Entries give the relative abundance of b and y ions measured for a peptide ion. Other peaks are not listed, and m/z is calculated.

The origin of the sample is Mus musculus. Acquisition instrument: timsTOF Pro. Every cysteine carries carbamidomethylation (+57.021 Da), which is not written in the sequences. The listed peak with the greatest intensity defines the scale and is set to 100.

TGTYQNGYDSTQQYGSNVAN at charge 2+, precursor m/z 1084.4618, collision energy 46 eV
1. (303.1663 : 57.0) "y3"
2. (417.2092 : 42.3) "y4"
3. (504.2412 : 27.6) "y5"
4. (551.2460 : 37.2) "b5"
5. (561.2627 : 42.9) "y6"
6. (665.2889 : 100.0) "b6"
7. (722.3104 : 22.4) "b7"
8. (724.3260 : 32.7) "y7"
9. (852.3846 : 27.6) "y8"
10. (885.3737 : 37.2) "b8"
11. (980.4432 : 30.8) "y9"
12. (1000.4007 : 39.7) "b9"
13. (1081.4908 : 14.7) "y10"
14. (1087.4327 : 28.2) "b10"

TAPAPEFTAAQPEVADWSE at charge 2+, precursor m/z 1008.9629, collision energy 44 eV
1. (421.1718 : 60.5) "y3"
2. (567.2773 : 66.2) "b6"
3. (607.2358 : 35.2) "y5"
4. (706.3043 : 100.0) "y6"
5. (714.3457 : 43.7) "b7"
6. (815.3934 : 57.8) "b8"
7. (886.4305 : 36.6) "b9"
8. (932.3996 : 74.7) "y8"
9. (957.4677 : 16.9) "b10"
10. (1060.4581 : 50.7) "y9"
11. (1085.5262 : 67.6) "b11"

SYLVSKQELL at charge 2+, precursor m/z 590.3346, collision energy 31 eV
1. (364.1867 : 56.1) "b3"
2. (374.2286 : 19.6) "y3"
3. (463.2551 : 18.3) "b4"
4. (502.2871 : 26.0) "y4"
5. (550.2871 : 15.1) "b5"
6. (630.3821 : 16.1) "y5"
7. (678.3821 : 8.0) "b6"
8. (717.4141 : 83.9) "y6"
9. (806.4407 : 13.6) "b7"
10. (816.4825 : 100.0) "y7"
11. (929.5666 : 43.7) "y8"
12. (935.4833 : 36.3) "b8"
13. (1048.5674 : 14.0) "b9"
14. (1092.6299 : 4.5) "y9"

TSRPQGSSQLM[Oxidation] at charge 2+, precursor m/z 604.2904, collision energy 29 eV
1. (345.1881 : 57.0) "b3"
2. (494.2279 : 46.3) "y4"
3. (570.2994 : 73.5) "b5"
4. (627.3209 : 38.0) "b6"
5. (638.2814 : 33.9) "y6"
6. (714.3529 : 30.6) "b7"
7. (801.3849 : 24.0) "b8"
8. (863.3928 : 20.7) "y8"
9. (929.4435 : 100.0) "b9"
10. (1019.4938 : 28.1) "y9"
11. (1042.5276 : 69.4) "b10"

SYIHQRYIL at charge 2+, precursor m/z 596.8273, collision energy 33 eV
1. (364.1867 : 13.1) "b3"
2. (408.2493 : 2.2) "y3"
3. (501.2456 : 33.1) "b4"
4. (564.3504 : 49.0) "y4"
5. (629.3042 : 30.9) "b5"
6. (692.4090 : 64.7) "y5"
7. (785.4053 : 27.7) "b6"
8. (829.4679 : 100.0) "y6"
9. (942.5519 : 33.8) "y7"
10. (948.4686 : 14.6) "b7"
11. (1061.5527 : 8.7) "b8"

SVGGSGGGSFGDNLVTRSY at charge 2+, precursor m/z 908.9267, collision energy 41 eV
1. (388.1827 : 92.6) "b5"
2. (425.2143 : 100.0) "y3"
3. (445.2041 : 77.9) "b6"
4. (526.2620 : 80.9) "y4"
5. (559.2471 : 83.8) "b8"
6. (625.3304 : 98.5) "y5"
7. (646.2791 : 85.3) "b9"
8. (738.4145 : 38.2) "y6"
9. (793.3475 : 30.9) "b10"
10. (965.3959 : 83.8) "b12"
11. (1024.5059 : 83.8) "y9"
12. (1079.4388 : 33.8) "b13"

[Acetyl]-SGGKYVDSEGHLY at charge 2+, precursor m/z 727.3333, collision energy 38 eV
1. (295.1652 : 8.4) "y2"
2. (432.2242 : 48.6) "y3"
3. (489.2456 : 57.0) "y4"
4. (535.2511 : 62.6) "b5"
5. (618.2882 : 46.7) "y5"
6. (634.3195 : 53.3) "b6"
7. (705.3203 : 55.1) "y6"
8. (749.3464 : 39.3) "b7"
9. (820.3472 : 100.0) "y7"
10. (919.4156 : 22.4) "y8"
11. (965.4211 : 26.2) "b9"
12. (1022.4425 : 53.3) "b10"
13. (1082.4789 : 44.8) "y9"

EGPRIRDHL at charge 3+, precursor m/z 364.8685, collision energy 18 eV
1. (327.1901 : 19.9) "y5^2"
2. (355.2088 : 27.8) "b6^2"
3. (384.1878 : 13.9) "y3"
4. (412.7223 : 100.0) "b7^2"
5. (453.7670 : 24.5) "y7^2"
6. (481.2518 : 100.0) "b8^2"
7. (482.2778 : 66.2) "y8^2"
8. (540.2889 : 20.8) "y4"
9. (653.3729 : 7.9) "y5"
10. (809.4741 : 9.7) "y6"
11. (824.4373 : 24.5) "b7"

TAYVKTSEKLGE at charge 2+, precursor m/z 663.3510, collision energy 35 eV
1. (336.1554 : 47.9) "b3"
2. (435.2238 : 59.8) "b4"
3. (662.3356 : 64.9) "y6"
4. (664.3665 : 100.0) "b6"
5. (763.3832 : 62.4) "y7"
6. (880.4411 : 55.6) "b8"
7. (891.4782 : 78.6) "y8"
8. (990.5466 : 54.7) "y9"
9. (1008.5360 : 77.8) "b9"

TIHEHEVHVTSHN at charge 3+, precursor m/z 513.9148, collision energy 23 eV
1. (347.6670 : 100.0) "y6^2"
2. (357.1517 : 87.5) "y3"
3. (397.2012 : 69.8) "y7^2"
4. (458.1994 : 70.8) "y4"
5. (481.2405 : 77.1) "b4"
6. (492.2383 : 47.9) "b8^2"
7. (530.2520 : 47.9) "y9^2"
8. (541.7725 : 88.5) "b9^2"
9. (557.2678 : 61.5) "y5"
10. (594.7733 : 80.2) "y10^2"
11. (618.2994 : 42.7) "b5"
12. (663.3027 : 92.7) "y11^2"
13. (694.3267 : 69.8) "y6"
14. (704.3419 : 44.8) "b12^2"
15. (747.3420 : 47.9) "b6"
16. (846.4105 : 12.5) "b7"
17. (1059.4966 : 61.5) "y9"

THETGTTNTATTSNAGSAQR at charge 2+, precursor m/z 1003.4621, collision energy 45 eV
1. (368.1565 : 66.7) "b3"
2. (469.2041 : 67.9) "b4"
3. (518.2681 : 66.7) "y5"
4. (526.2256 : 59.5) "b5"
5. (589.3052 : 100.0) "y6"
6. (627.2733 : 48.8) "b6"
7. (703.3482 : 73.8) "y7"
8. (728.3210 : 60.7) "b7"
9. (790.3802 : 81.0) "y8"
10. (891.4279 : 82.1) "y9"
11. (943.4116 : 34.5) "b9"
12. (992.4756 : 41.7) "y10"
13. (1014.4487 : 78.6) "b10"